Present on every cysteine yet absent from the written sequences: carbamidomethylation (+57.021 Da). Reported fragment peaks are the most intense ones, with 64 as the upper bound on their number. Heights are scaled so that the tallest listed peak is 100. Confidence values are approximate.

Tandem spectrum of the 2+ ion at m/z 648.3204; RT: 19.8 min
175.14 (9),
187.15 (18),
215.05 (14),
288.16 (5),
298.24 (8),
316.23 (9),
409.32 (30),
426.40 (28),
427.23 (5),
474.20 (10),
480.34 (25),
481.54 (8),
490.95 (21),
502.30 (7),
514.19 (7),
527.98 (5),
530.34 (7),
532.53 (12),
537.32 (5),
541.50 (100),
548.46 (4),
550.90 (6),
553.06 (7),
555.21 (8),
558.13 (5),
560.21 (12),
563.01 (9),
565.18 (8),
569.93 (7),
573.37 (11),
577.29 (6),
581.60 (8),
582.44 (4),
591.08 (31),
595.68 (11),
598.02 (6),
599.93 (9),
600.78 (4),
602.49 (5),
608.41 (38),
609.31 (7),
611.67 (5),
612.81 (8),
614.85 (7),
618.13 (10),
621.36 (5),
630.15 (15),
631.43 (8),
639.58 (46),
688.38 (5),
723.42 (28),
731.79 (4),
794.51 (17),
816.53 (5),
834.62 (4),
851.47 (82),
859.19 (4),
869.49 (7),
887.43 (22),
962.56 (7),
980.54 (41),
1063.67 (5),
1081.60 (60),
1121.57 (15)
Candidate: DVTEGADKAPHR (0.99)
Error: -0.3 ppm
Share of listed intensity explained: 78%
Bonds covered: 10 of 11
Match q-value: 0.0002
Observed mass: 1294.626 Da
Peak assignments:
- y1+, 175.14
- a2+, 187.15
- b2+, 215.05
- a3+, 288.16
- b3-H2O+, 298.24
- b3+, 316.23
- y3+, 409.32
- y8++, 426.40
- a5+, 474.20
- y4+, 480.34
- y4+ 13C, 481.54
- y9++, 490.95
- b5+, 502.30
- y10-H2O++, 532.53
- y10++, 541.50
- b6-H2O+, 555.21
- b6+, 573.37
- y11++, 591.08
- y5+, 608.41
- y5+ 13C, 609.31
- precursor-H2O++, 639.58
- b7+, 688.38
- y6+, 723.42
- y7+, 794.51
- b8+, 816.53
- y8+, 851.47
- b9-H2O+, 869.49
- b9+, 887.43
- y9-H2O+, 962.56
- y9+, 980.54
- y10-H2O+, 1063.67
- y10+, 1081.60
- b11+, 1121.57

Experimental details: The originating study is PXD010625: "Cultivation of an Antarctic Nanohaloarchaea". Sample details: run type: fraction series; organism: Candidatus Nanohaloarchaeum antarcticus with Halorubrum lacusprofundi (enrichment co-culture); material: cells (whole cell protein extract); extract: SDS-PAGE gel slice, in-gel trypsin digest; fraction: gel slice 95-175 kDa. Proteins were cut into peptides with trypsin. Analysis was carried out on Orbitrap Fusion Lumos. Low-resolution MS/MS; allow 0.5 m/z on fragment masses.